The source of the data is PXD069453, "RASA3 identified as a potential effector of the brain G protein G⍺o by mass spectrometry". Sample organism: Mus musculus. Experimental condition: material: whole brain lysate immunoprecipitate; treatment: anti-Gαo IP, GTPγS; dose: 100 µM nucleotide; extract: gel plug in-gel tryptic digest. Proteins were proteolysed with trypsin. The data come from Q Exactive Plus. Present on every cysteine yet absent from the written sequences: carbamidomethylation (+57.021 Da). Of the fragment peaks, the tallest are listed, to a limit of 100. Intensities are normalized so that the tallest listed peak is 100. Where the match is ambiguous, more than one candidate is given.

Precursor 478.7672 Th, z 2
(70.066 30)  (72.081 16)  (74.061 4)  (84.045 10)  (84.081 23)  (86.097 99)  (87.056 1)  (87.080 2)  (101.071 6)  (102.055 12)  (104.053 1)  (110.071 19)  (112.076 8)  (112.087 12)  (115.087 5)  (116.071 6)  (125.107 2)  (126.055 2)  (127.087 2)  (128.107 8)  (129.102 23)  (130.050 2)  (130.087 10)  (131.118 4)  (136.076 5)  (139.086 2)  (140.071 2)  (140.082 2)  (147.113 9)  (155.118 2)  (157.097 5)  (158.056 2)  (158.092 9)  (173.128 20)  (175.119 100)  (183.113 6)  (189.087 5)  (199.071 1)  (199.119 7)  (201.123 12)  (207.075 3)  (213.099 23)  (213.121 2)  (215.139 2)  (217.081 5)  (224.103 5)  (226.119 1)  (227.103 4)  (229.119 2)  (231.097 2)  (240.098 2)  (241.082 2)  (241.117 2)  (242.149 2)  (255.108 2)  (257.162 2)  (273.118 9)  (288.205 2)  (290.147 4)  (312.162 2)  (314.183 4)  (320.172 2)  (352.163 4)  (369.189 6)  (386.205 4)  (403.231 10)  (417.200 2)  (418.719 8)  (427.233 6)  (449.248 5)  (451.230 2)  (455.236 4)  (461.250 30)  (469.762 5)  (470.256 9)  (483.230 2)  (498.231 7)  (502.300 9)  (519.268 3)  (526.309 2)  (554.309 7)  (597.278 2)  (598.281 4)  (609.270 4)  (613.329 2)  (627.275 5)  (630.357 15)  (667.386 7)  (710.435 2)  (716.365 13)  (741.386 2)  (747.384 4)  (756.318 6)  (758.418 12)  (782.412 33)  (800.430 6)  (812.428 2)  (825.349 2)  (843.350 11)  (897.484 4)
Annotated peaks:
175.119  y_1
290.147  y_2
403.231  y_3
502.300  y_4
630.357  y_5
758.418  y_6
199.119  b_1
455.236  b_3
554.309  b_4
667.386  b_5
782.412  b_6
158.092  y_1-NH3
273.118  y_2-NH3
386.205  y_3-NH3
613.329  y_5-NH3
741.386  y_6-NH3
526.309  a_4
469.762  p-H2O++
470.256  p-NH3++
201.123  int LD-CO
229.119  int LD
72.081  V immonium
84.045  Q-NH3 immonium
86.097  L/I immonium
101.071  Q immonium
112.087  R-NH3 immonium
Best hit: (+42.01)-RQQVLDR (0.85)
Chemical formula: C39H69N15O13
Mass error: -0.1 ppm
Bonds covered: 6 of 6
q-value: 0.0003
Species: Mus musculus
Observed mass: 955.520 Da
Order not shown by the fragments: none